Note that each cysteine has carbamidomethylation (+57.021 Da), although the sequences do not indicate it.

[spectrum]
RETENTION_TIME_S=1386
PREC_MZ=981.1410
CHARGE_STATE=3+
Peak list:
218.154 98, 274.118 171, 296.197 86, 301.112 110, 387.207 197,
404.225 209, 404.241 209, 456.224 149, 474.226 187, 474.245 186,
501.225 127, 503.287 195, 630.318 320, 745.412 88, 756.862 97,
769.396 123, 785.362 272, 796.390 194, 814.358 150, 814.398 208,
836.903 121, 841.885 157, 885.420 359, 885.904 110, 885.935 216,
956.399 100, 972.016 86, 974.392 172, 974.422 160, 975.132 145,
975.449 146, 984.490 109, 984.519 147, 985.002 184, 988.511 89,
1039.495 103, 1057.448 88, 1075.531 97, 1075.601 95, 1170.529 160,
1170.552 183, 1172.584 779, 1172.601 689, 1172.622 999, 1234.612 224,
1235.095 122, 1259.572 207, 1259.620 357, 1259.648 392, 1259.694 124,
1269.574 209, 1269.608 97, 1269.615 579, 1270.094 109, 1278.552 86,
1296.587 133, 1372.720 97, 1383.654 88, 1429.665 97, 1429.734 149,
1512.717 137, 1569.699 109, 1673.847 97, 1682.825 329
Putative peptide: ICLSPDQCPVVNEGLSPSQDEIVWAK
Match probability: 0.99
Molecular formula: C127H201N33O43S2; Calculated monoisotopic mass: 2940.3997 Da; Precursor mass error: +0.5 ppm; Explained intensity: 36%; Bond coverage: 15 of 25; Precursor neutral mass: 2940.401 Da; Order taken from the database: I1-C2, P5-C8, P9-V10, Q19-D20, E21-V23, W24-K26
Identified fragments: 404.225 -> y3, 745.412 -> y6, 988.511 -> y8, 1075.531 -> y9, 1172.601 -> y10, 1259.620 -> y11, 630.318 -> y11^2+, 1372.720 -> y12, 1429.734 -> y13, 836.903 -> y15^2+, 984.519 -> y18^2+, 1234.612 -> y22^2+, 274.118 -> b2, 387.207 -> b3, 474.245 -> b4, 974.422 -> b8, 1170.529 -> b10, 1269.608 -> b11, 1383.654 -> b12, 1569.699 -> b14, 456.224 -> b4-18, 956.399 -> b8-18, 975.132 -> prec-18^3+, 975.449 -> prec-17^3+, 296.197 -> internal-PVV, 301.112 -> internal-NEG

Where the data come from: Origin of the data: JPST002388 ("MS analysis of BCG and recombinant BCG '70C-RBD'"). The study checks expression of a recombinant fusion protein (MPB70 C-terminal region with the SARS-CoV-2 spike receptor-binding domain) in Mycobacterium bovis BCG. Culture filtrate and cell lysate of parental BCG and recombinant BCG 70C-RBD were separated by SDS-PAGE, and bands near 40 and 60 kDa were analysed by LC-MS/MS. The protein sample was treated with trypsin for digestion. Recorded on TripleTOF 5600.